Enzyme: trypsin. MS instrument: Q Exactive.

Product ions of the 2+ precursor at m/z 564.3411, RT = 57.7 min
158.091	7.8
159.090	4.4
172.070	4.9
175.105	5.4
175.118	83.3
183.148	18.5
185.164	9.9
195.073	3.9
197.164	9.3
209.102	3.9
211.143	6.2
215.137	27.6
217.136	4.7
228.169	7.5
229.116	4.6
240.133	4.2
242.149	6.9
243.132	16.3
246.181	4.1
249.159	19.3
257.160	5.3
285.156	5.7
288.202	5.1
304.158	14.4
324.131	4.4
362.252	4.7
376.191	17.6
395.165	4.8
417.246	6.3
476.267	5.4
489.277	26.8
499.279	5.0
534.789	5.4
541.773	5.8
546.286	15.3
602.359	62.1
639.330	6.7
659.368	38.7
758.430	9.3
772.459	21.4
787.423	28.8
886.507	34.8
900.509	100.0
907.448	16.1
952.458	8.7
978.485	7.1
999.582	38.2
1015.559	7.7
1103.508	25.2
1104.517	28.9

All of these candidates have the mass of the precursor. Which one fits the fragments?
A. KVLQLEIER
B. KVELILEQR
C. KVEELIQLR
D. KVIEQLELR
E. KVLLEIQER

Answer: A
b and y ions with a match: 9 for A, 4 for B, 5 for C, 7 for D and 6 for E.

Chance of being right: 99%
Peak identities:
158.091  y1-NH3+
175.118  y1+
211.143  b2-NH3+
215.137  int LE-CO
228.169  b2+
242.149  int LQ
243.132  int LE
304.158  y2+
417.246  y3+
546.286  y4+
659.368  y5+
787.423  y6+
900.509  y7+
999.582  y8+